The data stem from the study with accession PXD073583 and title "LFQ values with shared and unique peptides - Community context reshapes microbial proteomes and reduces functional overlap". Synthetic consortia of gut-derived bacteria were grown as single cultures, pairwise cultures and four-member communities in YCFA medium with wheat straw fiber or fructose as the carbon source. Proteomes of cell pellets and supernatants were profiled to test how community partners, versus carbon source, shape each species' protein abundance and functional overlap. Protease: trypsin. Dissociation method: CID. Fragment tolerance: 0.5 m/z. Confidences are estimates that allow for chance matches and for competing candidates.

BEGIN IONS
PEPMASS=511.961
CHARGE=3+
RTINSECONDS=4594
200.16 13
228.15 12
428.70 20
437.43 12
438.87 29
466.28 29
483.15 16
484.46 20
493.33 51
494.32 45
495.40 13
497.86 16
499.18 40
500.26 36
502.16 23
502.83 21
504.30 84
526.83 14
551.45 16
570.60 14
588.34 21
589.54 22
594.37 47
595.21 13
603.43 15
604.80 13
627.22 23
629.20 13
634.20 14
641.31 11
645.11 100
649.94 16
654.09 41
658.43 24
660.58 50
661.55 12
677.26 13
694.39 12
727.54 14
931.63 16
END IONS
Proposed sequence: NILFVASEGVPFIK (90%)
Modifications: none
Molecular formula: C74H116N16O19
Calculated monoisotopic mass: 1532.8603 Da
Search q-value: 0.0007
Protein match: Glycogen synthase (glgA, A0A1M5X2V7)
Position in protein: 3-16
Taxon: Butyrivibrio fibrisolvens
Precursor neutral mass: 1532.861 Da
Peak assignments:
504.30,y4
603.43,y5 +V
660.58,y6 +G
438.87,y8++ +SE
654.09,y12++
228.15,b2 +NI
658.43,b6
931.63,b9 +SEG
466.28,b9++
694.39,b13++
645.11,y12-H2O++
641.31,b6-NH3
200.16,a2
661.55,y6 13C